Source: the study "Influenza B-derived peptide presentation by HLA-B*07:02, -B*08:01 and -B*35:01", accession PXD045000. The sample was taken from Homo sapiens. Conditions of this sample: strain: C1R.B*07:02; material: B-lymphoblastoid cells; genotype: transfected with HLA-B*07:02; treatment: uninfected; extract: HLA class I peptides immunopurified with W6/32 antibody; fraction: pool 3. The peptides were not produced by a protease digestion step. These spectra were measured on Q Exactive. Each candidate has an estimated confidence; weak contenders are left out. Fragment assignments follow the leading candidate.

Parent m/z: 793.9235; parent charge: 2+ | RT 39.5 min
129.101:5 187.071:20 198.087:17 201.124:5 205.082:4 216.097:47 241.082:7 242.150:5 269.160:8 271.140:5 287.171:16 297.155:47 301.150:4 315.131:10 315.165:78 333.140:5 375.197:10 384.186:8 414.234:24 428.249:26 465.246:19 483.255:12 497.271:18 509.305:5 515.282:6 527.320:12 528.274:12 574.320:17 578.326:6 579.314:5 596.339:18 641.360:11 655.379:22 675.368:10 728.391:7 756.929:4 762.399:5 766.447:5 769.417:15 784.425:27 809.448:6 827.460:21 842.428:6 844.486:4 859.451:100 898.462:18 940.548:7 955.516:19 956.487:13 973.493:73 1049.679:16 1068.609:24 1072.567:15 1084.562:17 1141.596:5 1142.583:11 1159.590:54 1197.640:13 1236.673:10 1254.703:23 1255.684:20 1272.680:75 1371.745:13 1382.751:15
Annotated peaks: y2-H2O = 187.07, b2-H2O = 198.09, int. TV = 201.12, y2 = 205.08, b2 = 216.10, int. LQ = 242.15, a3 = 287.17, b3-H2O = 297.16, int. SVN = 301.15, y3-H2O = 315.13, b3 = 315.17, y3 = 333.14, int. ISVN = 414.23, b4 = 428.25, b5-H2O = 497.27, b5 = 515.28, int. PSTKL = 527.32, y10-NH3++ = 528.27, y5 = 574.32, b6-H2O = 596.34, int. PSTKLQ = 655.38, y6 = 675.37, b7 = 728.39, y7 = 762.40, y8-NH3 = 842.43, y8 = 859.45, y9 = 973.49, y10 = 1072.57, y11 = 1159.59, b12 = 1254.70, y12 = 1272.68, y13 = 1371.75, b13 = 1382.75
Putative peptide: NTVISVNPSTKLQEG
Chance of being right: 99%
Modified residues: none
Chemical formula: C67H115N19O25
Theoretical neutral mass: 1585.8312 Da
Precursor mass error: +0.8 ppm
Backbone bonds with an ion: 11 of 14
From protein: Vascular cell adhesion protein 1 (VCAM1, P19320)
Residues: 225-239
Species: Homo sapiens
Order taken from the database: N1-T2, K11-L12, E14-G15